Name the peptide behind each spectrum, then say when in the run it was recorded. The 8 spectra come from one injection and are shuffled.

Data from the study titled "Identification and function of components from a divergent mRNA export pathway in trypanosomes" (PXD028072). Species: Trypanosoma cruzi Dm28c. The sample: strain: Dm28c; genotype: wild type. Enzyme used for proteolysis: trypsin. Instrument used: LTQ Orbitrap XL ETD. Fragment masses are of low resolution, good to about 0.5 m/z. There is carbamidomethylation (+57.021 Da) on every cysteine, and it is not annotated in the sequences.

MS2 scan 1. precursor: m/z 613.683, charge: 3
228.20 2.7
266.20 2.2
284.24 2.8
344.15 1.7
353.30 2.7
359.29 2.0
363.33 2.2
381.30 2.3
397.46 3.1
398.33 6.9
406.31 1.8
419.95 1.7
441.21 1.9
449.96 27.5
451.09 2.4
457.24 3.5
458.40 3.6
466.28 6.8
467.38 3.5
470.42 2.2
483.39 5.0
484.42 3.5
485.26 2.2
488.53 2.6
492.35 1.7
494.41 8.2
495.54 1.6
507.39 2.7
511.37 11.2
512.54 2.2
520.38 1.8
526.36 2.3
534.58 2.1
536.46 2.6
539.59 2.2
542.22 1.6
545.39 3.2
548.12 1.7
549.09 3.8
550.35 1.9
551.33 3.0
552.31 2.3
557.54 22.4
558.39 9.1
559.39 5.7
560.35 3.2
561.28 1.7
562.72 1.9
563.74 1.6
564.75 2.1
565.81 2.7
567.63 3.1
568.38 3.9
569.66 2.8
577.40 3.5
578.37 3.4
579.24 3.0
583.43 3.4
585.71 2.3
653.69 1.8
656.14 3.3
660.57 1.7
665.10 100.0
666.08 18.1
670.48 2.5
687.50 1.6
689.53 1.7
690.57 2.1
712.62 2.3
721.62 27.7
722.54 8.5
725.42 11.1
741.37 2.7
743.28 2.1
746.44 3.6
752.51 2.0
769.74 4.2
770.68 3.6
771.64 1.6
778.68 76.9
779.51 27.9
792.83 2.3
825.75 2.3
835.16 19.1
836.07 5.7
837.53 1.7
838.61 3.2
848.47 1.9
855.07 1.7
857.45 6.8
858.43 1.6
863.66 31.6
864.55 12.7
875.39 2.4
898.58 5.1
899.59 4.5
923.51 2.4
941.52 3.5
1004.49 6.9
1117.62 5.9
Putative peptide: LGINITITDPNKAEAIR (very high, 99%)
Fragment matches: 266.20 = b3-18, 284.24 = b3, 381.30 = b4-17, 398.33 = b4, 449.96 = y8^2, 494.41 = b5-17, 495.54 = b5-17 M+1, 507.39 = y9^2, 511.37 = b5, 512.54 = b5 M+1, 665.10 = y12^2, 670.48 = y6-17, 721.62 = y13^2, 725.42 = b7, 778.68 = y14^2, 835.16 = y15^2, 863.66 = y16^2, 898.58 = y8, 941.52 = b9
tR = 51.1 min

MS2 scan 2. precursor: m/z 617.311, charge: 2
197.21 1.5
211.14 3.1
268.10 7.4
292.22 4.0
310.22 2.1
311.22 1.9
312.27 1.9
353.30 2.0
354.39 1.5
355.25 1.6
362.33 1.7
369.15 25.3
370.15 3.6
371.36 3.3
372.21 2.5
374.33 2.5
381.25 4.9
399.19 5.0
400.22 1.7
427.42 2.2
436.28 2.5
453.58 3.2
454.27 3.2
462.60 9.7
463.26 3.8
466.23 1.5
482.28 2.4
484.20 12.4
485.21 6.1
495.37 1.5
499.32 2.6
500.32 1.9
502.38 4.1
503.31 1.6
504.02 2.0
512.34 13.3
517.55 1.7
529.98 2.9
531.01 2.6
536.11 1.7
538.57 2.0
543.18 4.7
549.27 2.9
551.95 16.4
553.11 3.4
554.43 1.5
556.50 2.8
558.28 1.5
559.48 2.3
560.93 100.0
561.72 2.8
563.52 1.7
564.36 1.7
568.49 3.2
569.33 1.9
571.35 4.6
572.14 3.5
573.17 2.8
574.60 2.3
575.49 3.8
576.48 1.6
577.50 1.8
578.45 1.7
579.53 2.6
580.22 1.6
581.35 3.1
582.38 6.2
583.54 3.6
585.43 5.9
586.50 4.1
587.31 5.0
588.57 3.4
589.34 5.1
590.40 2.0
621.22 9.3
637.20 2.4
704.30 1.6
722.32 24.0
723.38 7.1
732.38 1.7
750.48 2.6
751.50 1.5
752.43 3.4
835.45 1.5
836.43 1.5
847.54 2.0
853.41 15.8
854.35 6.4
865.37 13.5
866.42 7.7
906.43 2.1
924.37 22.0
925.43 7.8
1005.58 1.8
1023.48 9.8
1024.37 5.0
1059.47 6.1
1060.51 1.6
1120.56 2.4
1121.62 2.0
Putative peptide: IPVAMTHDGHR (very high, 99%)
Fragment matches: 211.14 = b2, 292.22 = b3-18, 310.22 = b3, 369.15 = y3, 370.15 = y3 M+1, 381.25 = b4, 462.60 = y8^2, 484.20 = y4, 512.34 = b5 or y9^2, 551.95 = y10-18^2, 560.93 = y10^2, 621.22 = y5, 722.32 = y6, 723.38 = y6 M+1, 750.48 = b7, 751.50 = b7 M+1, 853.41 = y7, 854.35 = y7 M+1, 865.37 = b8, 866.42 = b8 M+1, 906.43 = y8-18, 924.37 = y8, 925.43 = y8 M+1, 1023.48 = y9, 1024.37 = y9 M+1, 1059.47 = b10, 1060.51 = b10 M+1, 1120.56 = y10, 1121.62 = y10 M+1
tR = 26.0 min

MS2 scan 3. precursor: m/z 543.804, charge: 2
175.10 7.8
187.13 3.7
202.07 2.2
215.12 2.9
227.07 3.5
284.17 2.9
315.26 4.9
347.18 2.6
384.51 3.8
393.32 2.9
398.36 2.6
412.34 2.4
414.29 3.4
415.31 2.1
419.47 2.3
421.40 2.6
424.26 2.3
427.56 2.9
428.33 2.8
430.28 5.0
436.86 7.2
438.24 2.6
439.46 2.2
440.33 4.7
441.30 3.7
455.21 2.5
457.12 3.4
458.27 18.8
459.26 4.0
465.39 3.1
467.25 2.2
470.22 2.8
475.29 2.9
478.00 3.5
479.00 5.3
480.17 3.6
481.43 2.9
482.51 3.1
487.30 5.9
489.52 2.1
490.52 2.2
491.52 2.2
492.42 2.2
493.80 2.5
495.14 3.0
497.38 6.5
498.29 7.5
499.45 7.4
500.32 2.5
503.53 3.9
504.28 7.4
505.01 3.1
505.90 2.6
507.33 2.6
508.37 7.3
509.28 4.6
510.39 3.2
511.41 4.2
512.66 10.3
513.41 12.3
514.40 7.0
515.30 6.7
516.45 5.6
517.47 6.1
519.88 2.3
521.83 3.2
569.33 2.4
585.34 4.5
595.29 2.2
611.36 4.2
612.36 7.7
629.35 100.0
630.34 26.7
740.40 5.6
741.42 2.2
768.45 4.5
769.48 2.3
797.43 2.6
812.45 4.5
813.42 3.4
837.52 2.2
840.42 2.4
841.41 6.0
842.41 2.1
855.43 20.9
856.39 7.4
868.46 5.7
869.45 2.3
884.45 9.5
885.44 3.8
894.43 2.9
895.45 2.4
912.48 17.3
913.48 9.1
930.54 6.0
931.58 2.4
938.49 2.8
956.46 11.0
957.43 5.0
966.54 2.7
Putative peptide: ITSRPGQTAR (very high, 99%)
Fragment matches: 175.10 = y1, 187.13 = a2, 215.12 = b2, 284.17 = b3-18, 347.18 = y3, 430.28 = a4, 440.33 = b4-18, 458.27 = b4, 459.26 = b4 M+1, 475.29 = y4, 595.29 = b6-17, 611.36 = y6-18, 612.36 = b6, 629.35 = y6, 630.34 = y6 M+1, 740.40 = b7, 741.42 = b7 M+1, 768.45 = y7-17, 769.48 = y7-17 M+1, 841.41 = b8, 842.41 = b8 M+1, 855.43 = y8-17, 856.39 = y8-17 M+1, 884.45 = a9, 894.43 = b9-18, 912.48 = b9, 913.48 = b9 M+1, 956.46 = y9-17, 957.43 = y9-17 M+1
tR = 19.7 min

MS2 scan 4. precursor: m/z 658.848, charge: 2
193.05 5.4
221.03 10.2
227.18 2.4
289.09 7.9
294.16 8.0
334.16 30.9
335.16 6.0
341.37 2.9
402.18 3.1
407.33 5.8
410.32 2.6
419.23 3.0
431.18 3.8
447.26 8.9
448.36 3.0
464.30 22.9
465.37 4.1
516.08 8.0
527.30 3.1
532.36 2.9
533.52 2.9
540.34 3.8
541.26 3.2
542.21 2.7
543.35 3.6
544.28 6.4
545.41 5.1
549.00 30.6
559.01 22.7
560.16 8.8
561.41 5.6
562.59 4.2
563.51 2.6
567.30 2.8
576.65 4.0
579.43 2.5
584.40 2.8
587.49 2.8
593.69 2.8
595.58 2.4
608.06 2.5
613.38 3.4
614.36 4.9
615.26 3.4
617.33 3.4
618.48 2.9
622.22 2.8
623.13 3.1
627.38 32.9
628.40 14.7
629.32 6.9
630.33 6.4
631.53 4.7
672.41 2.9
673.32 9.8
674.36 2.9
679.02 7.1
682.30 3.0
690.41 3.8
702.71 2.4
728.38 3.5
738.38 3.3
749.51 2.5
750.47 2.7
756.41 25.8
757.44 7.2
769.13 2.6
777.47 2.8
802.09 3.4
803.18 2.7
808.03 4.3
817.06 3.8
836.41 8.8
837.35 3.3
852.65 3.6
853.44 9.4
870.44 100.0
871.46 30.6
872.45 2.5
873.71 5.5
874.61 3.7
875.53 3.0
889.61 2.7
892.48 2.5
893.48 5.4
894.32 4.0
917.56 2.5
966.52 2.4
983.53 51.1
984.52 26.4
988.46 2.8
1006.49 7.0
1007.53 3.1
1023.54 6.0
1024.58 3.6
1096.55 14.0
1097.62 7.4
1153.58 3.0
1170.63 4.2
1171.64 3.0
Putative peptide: GYLLNEYGLFK (very high, 99%)
Fragment matches: 193.05 = a2, 221.03 = b2, 294.16 = y2, 334.16 = b3, 407.33 = y3, 419.23 = a4, 447.26 = b4, 448.36 = b4 M+1, 464.30 = y4, 465.37 = y4 M+1, 543.35 = b5-18, 544.28 = b5-17, 549.00 = y9^2, 627.38 = y5, 628.40 = y5 M+1, 672.41 = b6-18, 673.32 = b6-17, 674.36 = b6-17 M+1, 690.41 = b6, 738.38 = y6-18, 756.41 = y6, 757.44 = y6 M+1, 836.41 = b7-17, 837.35 = b7-17 M+1, 853.44 = b7, 870.44 = y7, 871.46 = y7 M+1, 892.48 = b8-18, 893.48 = b8-17, 966.52 = y8-17, 983.53 = y8, 984.52 = y8 M+1, 1006.49 = b9-17, 1007.53 = b9-17 M+1, 1023.54 = b9, 1024.58 = b9 M+1, 1096.55 = y9, 1097.62 = y9 M+1, 1153.58 = b10-17, 1170.63 = b10, 1171.64 = b10 M+1
tR = 61.2 min

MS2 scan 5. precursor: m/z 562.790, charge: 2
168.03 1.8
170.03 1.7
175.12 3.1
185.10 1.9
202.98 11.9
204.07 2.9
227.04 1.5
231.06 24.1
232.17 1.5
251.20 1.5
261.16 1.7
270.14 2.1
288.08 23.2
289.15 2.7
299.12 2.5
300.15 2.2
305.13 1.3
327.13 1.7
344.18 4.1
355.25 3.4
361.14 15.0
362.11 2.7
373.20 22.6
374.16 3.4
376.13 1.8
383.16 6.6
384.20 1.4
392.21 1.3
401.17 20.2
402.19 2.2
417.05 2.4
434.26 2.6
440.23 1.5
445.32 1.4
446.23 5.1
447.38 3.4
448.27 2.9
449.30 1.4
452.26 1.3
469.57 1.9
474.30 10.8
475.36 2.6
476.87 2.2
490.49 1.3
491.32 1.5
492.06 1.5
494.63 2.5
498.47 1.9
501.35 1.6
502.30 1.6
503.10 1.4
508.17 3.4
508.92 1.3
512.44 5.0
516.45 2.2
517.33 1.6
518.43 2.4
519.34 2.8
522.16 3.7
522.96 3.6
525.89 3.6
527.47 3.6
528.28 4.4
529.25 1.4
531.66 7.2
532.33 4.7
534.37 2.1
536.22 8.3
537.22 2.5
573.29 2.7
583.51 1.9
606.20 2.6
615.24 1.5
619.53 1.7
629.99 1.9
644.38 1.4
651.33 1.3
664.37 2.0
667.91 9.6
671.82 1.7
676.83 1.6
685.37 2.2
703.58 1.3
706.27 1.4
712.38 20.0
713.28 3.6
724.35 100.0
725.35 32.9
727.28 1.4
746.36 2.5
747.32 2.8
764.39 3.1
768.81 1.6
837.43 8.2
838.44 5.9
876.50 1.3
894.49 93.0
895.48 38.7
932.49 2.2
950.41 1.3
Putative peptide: TEGLYSLWR (very high, 99%)
Fragment matches: 175.12 = y1, 202.98 = a2, 231.06 = b2, 270.14 = b3-18, 288.08 = b3, 344.18 = y2-17, 361.14 = y2, 362.11 = y2 M+1, 373.20 = a4, 383.16 = b4-18, 384.20 = b4-18 M+1, 401.17 = b4, 402.19 = b4 M+1, 474.30 = y3, 475.36 = y3 M+1, 536.22 = a5, 724.35 = y5, 725.35 = y5 M+1, 746.36 = b7-18, 764.39 = b7, 837.43 = y6, 894.49 = y7, 895.48 = y7 M+1, 932.49 = b8-18
tR = 56.3 min

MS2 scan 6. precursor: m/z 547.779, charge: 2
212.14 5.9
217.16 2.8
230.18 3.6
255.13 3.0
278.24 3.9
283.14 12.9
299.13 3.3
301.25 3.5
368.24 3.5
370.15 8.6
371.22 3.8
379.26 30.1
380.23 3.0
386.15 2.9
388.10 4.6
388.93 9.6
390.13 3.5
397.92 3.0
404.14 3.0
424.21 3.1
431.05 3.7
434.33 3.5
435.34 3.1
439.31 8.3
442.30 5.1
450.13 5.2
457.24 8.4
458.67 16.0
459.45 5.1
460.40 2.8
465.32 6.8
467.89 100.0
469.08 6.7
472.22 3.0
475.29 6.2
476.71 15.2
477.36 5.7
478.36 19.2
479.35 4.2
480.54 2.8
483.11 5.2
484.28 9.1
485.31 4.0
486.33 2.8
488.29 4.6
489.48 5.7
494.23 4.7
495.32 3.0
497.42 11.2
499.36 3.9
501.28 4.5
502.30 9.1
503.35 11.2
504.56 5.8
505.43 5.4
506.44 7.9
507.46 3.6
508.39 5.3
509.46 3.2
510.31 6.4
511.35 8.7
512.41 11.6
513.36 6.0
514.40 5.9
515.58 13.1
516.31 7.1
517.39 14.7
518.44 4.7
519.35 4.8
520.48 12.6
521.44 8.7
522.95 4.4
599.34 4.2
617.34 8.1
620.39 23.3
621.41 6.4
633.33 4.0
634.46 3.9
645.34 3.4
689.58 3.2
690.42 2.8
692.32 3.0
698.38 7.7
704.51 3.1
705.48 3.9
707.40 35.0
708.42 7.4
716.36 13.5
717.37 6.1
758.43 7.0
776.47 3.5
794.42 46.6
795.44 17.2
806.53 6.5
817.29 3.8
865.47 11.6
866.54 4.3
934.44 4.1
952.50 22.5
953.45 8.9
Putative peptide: AASASSAAVTMK (very high, 99%)
Fragment matches: 212.14 = b3-18, 230.18 = b3, 278.24 = y2, 283.14 = b4-18, 301.25 = b4, 370.15 = b5-18, 379.26 = y3, 380.23 = y3 M+1, 457.24 = b6-18, 467.89 = y10-18^2, 475.29 = b6, 476.71 = y10^2, 478.36 = y4, 479.35 = y4 M+1, 512.41 = y11^2, 599.34 = b8-18, 617.34 = b8, 620.39 = y6, 621.41 = y6 M+1, 698.38 = b9-18, 707.40 = y7, 708.42 = y7 M+1, 716.36 = b9, 717.37 = b9 M+1, 794.42 = y8, 795.44 = y8 M+1, 865.47 = y9, 866.54 = y9 M+1, 934.44 = y10-18, 952.50 = y10, 953.45 = y10 M+1
tR = 28.7 min

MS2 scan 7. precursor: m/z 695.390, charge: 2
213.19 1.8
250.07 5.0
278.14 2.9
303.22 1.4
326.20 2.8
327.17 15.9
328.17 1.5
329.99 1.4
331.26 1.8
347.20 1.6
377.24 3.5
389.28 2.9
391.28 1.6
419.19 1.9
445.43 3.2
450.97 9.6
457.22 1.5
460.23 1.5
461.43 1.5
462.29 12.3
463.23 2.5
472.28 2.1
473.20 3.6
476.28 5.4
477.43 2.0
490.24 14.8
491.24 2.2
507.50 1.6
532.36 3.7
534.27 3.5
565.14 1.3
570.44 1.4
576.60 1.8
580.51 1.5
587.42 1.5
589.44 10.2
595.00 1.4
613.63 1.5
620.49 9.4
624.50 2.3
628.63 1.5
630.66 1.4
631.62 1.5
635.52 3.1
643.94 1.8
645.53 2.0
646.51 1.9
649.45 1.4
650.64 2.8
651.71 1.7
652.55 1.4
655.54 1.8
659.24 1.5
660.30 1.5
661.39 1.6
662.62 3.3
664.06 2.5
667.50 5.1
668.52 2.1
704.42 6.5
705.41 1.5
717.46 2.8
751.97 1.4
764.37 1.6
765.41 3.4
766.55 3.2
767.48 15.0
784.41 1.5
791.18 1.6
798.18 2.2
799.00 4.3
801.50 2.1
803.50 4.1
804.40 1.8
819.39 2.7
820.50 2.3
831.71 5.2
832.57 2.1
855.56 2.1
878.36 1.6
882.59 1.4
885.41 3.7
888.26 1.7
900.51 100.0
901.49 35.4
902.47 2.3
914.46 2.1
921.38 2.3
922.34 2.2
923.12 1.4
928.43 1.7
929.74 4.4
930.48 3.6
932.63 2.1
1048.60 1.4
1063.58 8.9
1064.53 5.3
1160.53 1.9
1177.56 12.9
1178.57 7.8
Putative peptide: VINYPVDLSTIR (very high, 99%)
Fragment matches: 327.17 = b3, 389.28 = y3, 450.97 = y8^2, 462.29 = a4, 472.28 = b4-18, 473.20 = b4-17, 476.28 = y4, 477.43 = y4 M+1, 490.24 = b4, 491.24 = b4 M+1, 532.36 = y9^2, 589.44 = y5 or y10^2, 704.42 = y6, 705.41 = y6 M+1, 801.50 = b7, 803.50 = y7, 804.40 = y7 M+1, 900.51 = y8, 901.49 = y8 M+1, 914.46 = b8, 1063.58 = y9, 1064.53 = y9 M+1, 1177.56 = y10, 1178.57 = y10 M+1
tR = 55.6 min

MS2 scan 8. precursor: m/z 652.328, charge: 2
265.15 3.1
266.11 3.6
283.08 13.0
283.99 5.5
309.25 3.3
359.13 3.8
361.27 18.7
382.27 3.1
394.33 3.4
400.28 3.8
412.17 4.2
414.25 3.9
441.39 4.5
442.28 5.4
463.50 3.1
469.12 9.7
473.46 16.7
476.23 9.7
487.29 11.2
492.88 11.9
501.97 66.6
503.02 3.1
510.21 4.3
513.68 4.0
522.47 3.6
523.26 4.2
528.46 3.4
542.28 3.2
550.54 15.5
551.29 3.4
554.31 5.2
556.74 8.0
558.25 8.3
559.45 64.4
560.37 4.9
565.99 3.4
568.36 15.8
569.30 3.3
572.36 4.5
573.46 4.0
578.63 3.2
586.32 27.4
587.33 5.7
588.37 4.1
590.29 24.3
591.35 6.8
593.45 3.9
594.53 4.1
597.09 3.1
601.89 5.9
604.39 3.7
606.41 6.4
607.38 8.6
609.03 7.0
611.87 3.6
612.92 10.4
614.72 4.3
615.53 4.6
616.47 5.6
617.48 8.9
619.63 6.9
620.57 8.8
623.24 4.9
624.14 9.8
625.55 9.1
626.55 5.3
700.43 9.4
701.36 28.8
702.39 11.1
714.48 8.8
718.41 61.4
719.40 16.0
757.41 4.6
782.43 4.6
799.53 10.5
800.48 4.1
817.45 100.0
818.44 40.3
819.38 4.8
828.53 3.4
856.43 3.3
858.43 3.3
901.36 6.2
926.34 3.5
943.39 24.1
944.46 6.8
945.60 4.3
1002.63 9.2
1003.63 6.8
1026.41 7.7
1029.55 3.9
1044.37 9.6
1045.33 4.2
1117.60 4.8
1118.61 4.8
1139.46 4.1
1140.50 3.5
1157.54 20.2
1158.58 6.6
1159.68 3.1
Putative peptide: GEDGKVQNDTIK (very high, 99%)
Fragment matches: 359.13 = b4, 361.27 = y3, 469.12 = b5-18, 473.46 = y8^2, 476.23 = y4, 487.29 = b5, 501.97 = y9^2, 558.25 = a6, 559.45 = y10^2, 568.36 = b6-18, 572.36 = y5-18, 586.32 = b6, 587.33 = b6 M+1, 590.29 = y5, 591.35 = y5 M+1, 700.43 = y6-18, 701.36 = y6-17, 702.39 = y6-17 M+1, 714.48 = b7, 718.41 = y6, 719.40 = y6 M+1, 799.53 = y7-18, 817.45 = y7, 818.44 = y7 M+1, 828.53 = b8, 926.34 = b9-17, 943.39 = b9, 944.46 = b9 M+1, 1002.63 = y9, 1003.63 = y9 M+1, 1026.41 = b10-18, 1044.37 = b10, 1045.33 = b10 M+1, 1117.60 = y10, 1139.46 = b11-18, 1157.54 = b11, 1158.58 = b11 M+1
tR = 23.1 min